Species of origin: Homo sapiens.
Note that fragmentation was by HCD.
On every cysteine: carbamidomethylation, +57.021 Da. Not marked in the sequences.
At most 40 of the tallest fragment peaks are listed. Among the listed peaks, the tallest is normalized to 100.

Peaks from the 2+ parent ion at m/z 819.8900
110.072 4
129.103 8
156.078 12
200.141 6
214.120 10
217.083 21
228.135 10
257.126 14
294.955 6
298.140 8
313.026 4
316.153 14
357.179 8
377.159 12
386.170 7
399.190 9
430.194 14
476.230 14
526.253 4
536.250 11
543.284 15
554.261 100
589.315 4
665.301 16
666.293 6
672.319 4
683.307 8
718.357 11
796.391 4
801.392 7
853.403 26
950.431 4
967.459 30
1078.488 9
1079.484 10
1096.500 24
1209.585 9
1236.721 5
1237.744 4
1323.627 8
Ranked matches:
1. TDVNLENGLEPAETH: very strong, 99%
Modified residues: none; Calculated monoisotopic mass: 1637.7533 Da; Mass error: +7.4 ppm; Share of listed intensity explained: 84%; Source protein: Ras and Rab interactor 2 (RIN2, Q8WYP3); Organism: Homo sapiens; Neutral mass: 1637.765 Da; Stretches of unproven order: T1-D2, P11-A12
Fragment ions: y1 156.078 | y2 257.126 | y3 386.170 | y5 554.261 | y6 683.307 | y7 796.391 | y8 853.403 | y9 967.459 | y10 1096.500 | y11 1209.585 | y12 1323.627 | b2 217.083 | b3 316.153 | b4 430.194 | b5 543.284 | b6 672.319 | y5-H2O 536.250 | y6-H2O 665.301 | y9-NH3 950.431 | y10-H2O 1078.488 | y10-NH3 1079.484 | b3-H2O 298.140 | b5-NH3 526.253 | internal NL-CO 200.141 | internal VN 214.120 | internal NL 228.135 | internal NLE 357.179 | internal PAET 399.190 | immonium H 110.072